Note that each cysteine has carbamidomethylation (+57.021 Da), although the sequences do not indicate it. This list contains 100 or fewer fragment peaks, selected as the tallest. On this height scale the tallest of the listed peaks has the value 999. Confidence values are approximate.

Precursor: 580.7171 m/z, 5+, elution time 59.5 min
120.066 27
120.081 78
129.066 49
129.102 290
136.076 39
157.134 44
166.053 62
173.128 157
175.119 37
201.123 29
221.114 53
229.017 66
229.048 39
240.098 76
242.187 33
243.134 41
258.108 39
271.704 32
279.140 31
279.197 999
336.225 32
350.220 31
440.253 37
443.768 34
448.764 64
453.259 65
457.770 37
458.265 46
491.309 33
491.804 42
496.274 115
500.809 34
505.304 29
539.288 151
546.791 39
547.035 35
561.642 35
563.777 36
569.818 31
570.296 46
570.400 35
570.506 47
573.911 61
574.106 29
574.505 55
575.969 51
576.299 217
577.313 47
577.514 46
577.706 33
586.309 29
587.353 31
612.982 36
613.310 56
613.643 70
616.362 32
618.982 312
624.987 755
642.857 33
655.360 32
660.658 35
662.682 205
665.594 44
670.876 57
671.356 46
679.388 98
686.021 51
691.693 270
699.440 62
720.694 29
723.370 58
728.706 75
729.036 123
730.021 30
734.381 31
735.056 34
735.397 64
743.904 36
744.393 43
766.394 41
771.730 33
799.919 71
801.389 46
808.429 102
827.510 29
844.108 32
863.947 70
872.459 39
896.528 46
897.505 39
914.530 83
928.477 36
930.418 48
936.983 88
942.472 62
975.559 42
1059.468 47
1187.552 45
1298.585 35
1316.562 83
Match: KLKSIEQSIEQEEGLNRSSADLRIR, 0.99
Formula: C121H211N39O43
Error: -1.1 ppm
Cleavages seen: 13 of 24
Source protein: Syntaxin-1A (STX1A, Q16623)
Residues: 92-116
Organism: Homo sapiens
Order taken from the database: K1-L2, S4-I5, G14-D21, L22-I24
Peak assignments:
173.128	SI-CO internal
175.119	y1
201.123	SI internal
240.098	EQ-H2O internal
242.187	b2
243.134	IE internal
258.108	EQ internal
279.197	y4^2+
350.220	b6^2+
448.764	b8-H2O^2+
453.259	y12^3+
457.770	b8^2+
496.274	y13^3+
505.304	b9-H2O^2+
539.288	y14^3+
570.400	b5
577.313	parent-NH3^5+
577.514	parent-NH3^5+ isotope
624.987	y16^3+
642.857	b11^2+
662.682	y17^3+
670.876	y12-NH3^2+
679.388	y12^2+
691.693	y18^3+
699.440	b6
734.381	y19^3+
735.397	y13-NH3^2+
743.904	y13^2+
799.919	y14-NH3^2+
808.429	y14^2+
844.108	y22^3+
863.947	y15-NH3^2+
872.459	y15^2+
896.528	b8-H2O
897.505	b8-NH3
914.530	b8
928.477	y16-NH3^2+
936.983	y16^2+

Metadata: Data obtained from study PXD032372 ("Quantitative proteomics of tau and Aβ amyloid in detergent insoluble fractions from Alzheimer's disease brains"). The sample comes from Homo sapiens. Sample conditions: material: frontal cortex; clinical group: Alzheimer's disease. The sample was digested using Lys-N. Spectra from Orbitrap Eclipse, fragmentation method HCD.